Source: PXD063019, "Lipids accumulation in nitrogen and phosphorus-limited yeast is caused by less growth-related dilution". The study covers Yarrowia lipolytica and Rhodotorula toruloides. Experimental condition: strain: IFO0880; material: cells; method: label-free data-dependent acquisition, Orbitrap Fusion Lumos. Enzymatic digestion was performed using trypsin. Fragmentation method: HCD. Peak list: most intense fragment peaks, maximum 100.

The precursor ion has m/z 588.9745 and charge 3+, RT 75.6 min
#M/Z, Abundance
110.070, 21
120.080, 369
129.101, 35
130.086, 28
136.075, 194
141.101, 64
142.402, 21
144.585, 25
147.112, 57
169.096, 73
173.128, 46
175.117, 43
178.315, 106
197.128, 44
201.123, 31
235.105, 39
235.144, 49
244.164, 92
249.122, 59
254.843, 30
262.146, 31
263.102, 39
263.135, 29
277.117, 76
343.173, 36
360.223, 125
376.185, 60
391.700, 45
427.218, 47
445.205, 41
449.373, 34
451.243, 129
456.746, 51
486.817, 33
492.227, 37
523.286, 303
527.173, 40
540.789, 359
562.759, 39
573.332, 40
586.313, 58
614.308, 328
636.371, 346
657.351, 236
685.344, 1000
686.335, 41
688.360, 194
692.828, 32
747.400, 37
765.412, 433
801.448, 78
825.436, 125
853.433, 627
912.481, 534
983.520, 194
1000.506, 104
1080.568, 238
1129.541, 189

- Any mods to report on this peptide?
  The answer is no.

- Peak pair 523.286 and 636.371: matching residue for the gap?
  They sit 113.085 apart, and that matches leucine or isoleucine (L/I) (residue mass 113.084).

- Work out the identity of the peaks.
  147.112 = y1; 360.223 = y4; 523.286 = y5; 262.146 = y5 2+; 636.371 = y6; 765.412 = y7; 912.481 = y8; 456.746 = y8 2+; 983.520 = y9; 1080.568 = y10; 540.789 = y10 2+; 451.243 = b3; 614.308 = b4; 685.344 = b5; 343.173 = b5 2+; 391.700 = b6 2+; 853.433 = b7; 427.218 = b7 2+; 1000.506 = b8; 1129.541 = b9; 129.101 = y1-H2O; 130.086 = y1-NH3; 747.400 = y7-H2O; 586.313 = a4; 657.351 = a5; 825.436 = a7; 141.101 = int(AP-CO); 169.096 = int(AP); 235.105 = int(YA); 249.122 = int(FE-CO); 277.117 = int(FE); 445.205 = int(PAFE); 120.080 = imm(F); 136.075 = imm(Y)

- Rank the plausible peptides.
  RFFYAPAFEIYGGVK
How sure: 0.99
Probable co-eluting peptide: FDLIDLSTPR, 2+, precursor 588.82. Ions: 175.117 = y1; 263.102 = b2; 376.185 = b3; 573.332 = y5; 688.360 = y6; 801.448 = y7